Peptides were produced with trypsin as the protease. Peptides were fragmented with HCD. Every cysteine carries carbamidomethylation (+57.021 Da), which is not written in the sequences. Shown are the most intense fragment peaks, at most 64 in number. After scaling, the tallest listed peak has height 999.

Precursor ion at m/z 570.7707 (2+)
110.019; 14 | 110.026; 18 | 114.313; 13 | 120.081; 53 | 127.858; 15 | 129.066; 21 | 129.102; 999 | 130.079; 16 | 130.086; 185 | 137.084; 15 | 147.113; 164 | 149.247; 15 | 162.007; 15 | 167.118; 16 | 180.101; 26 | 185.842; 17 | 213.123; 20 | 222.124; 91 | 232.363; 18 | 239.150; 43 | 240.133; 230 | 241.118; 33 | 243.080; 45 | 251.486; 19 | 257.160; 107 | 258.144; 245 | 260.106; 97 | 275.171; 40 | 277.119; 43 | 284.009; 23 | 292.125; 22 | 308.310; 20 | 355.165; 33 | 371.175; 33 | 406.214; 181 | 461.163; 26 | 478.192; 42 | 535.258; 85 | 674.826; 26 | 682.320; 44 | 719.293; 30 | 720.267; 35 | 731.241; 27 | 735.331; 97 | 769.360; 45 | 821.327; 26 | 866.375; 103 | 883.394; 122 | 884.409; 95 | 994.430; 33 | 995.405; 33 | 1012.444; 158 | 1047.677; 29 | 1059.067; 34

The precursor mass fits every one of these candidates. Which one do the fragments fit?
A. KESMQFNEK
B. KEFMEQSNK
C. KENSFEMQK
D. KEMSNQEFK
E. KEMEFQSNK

Option C.

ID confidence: 99%
Interpreted peaks: {"y1-H2O": 129.102, "b2": 258.144, "b2-H2O": 240.133, "y1-NH3": 130.086, "y3": 406.214, "y1": 147.113, "y8": 1012.444, "y7": 883.394, "y2-H2O": 257.160, "b7": 866.375, "internal-MQ": 260.106, "b6": 735.331, "y4": 535.258, "imm(F)": 120.081, "y6": 769.360, "y5": 682.320, "internal-FE": 277.119, "internal-ENSF": 478.192, "y2": 275.171, "b3-NH3": 355.165, "b8": 994.430, "y8-NH3": 995.405, "b2-NH3": 241.118}